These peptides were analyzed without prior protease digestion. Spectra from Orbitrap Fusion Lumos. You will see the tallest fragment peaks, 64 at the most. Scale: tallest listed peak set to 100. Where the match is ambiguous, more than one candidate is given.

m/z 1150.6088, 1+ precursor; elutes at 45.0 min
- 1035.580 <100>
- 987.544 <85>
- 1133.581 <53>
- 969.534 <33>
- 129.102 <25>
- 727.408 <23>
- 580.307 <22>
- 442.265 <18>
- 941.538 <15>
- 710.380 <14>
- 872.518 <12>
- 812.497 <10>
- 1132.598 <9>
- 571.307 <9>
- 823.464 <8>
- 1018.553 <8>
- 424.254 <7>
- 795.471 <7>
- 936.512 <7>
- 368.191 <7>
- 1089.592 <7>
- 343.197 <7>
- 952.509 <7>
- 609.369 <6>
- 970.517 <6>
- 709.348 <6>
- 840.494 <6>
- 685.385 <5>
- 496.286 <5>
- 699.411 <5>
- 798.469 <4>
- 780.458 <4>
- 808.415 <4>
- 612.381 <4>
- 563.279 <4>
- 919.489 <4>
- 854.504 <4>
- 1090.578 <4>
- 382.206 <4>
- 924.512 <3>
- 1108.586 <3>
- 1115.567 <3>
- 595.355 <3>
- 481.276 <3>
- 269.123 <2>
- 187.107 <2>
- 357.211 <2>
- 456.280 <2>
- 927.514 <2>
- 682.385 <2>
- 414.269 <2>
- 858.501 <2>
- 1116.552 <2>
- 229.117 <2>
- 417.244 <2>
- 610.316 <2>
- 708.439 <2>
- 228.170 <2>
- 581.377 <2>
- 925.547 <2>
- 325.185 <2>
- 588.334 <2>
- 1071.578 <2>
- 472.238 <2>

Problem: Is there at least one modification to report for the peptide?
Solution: No, none to report.

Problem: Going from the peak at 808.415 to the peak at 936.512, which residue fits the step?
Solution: Difference 128.097, in line with lysine (K) (residue mass 128.095).

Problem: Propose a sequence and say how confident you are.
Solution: DVKVERIEY 0.99

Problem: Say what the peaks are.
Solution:
- 187.107: a(2)
- 228.170: internal VK
- 229.117: internal VE
- 343.197: b(3)
- 357.211: internal KVE
- 414.269: a(4)
- 424.254: b(4)-H2O
- 442.265: b(4)
- 456.280: internal VKVE
- 563.279: y(4)-NH3
- 571.307: b(5)
- 580.307: y(4)
- 699.411: a(6)
- 709.348: y(5)
- 710.380: b(6)-NH3
- 727.408: b(6)
- 808.415: y(6)
- 812.497: a(7)
- 823.464: b(7)-NH3
- 840.494: b(7)
- 919.489: y(7)-NH3
- 936.512: y(7)
- 941.538: a(8)
- 952.509: b(8)-NH3
- 969.534: b(8)
- 1018.553: y(8)-NH3
- 1035.580: y(8)
- 1132.598: parent-H2O
- 1133.581: parent-NH3

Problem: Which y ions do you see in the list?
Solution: y4, y5, y6, y7 and y8.